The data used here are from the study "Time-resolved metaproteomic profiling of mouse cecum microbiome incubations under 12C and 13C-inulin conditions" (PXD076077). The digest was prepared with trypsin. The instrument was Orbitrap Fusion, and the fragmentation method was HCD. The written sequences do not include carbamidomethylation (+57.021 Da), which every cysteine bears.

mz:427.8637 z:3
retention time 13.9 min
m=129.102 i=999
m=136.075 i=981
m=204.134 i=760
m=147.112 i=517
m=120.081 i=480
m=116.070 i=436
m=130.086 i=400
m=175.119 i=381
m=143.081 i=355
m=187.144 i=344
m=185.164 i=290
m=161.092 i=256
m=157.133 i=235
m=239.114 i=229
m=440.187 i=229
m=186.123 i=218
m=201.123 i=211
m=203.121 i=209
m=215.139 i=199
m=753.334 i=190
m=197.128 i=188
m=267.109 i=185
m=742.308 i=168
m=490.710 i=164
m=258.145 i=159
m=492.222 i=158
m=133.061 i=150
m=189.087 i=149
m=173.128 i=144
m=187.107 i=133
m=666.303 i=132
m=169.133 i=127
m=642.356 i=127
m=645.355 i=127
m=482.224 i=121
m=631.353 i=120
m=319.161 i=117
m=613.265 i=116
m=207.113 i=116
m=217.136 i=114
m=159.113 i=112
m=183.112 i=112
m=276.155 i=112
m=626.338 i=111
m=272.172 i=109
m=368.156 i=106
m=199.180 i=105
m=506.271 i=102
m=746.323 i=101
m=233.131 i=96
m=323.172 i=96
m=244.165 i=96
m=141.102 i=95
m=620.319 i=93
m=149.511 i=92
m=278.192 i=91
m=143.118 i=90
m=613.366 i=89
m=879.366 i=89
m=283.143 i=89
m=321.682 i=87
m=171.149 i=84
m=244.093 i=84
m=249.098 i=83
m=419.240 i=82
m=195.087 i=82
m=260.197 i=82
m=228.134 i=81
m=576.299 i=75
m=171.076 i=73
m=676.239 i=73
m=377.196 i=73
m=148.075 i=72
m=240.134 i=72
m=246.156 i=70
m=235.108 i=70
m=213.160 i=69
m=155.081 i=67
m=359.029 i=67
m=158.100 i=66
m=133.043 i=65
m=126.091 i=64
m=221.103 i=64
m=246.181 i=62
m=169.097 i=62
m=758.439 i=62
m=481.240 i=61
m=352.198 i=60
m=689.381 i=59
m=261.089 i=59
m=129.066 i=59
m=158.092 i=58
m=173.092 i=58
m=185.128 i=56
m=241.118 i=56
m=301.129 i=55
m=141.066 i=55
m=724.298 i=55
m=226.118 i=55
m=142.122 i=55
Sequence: STLTHEMYDGK
Confidence in the match: very high, 99%
Calculated monoisotopic mass: 1280.5707 Da
Error: -1.1 ppm
Share of listed intensity explained: 37%
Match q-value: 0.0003
Order taken from the database: S1-T2
Matched peaks:
129.102 y1-H2O
130.086 y1-NH3
136.075 imm(Y)
147.112 y1
161.092 a2
171.076 b2-H2O
186.123 y2-H2O
187.107 y2-NH3
189.087 b2
204.134 y2
319.161 y3
352.198 internal-LTH
368.156 internal-THE
440.187 y7(2+)
481.240 internal-LTHE
482.224 y4
490.710 y8(2+)
613.265 y5
724.298 y6-H2O
742.308 y6
879.366 y7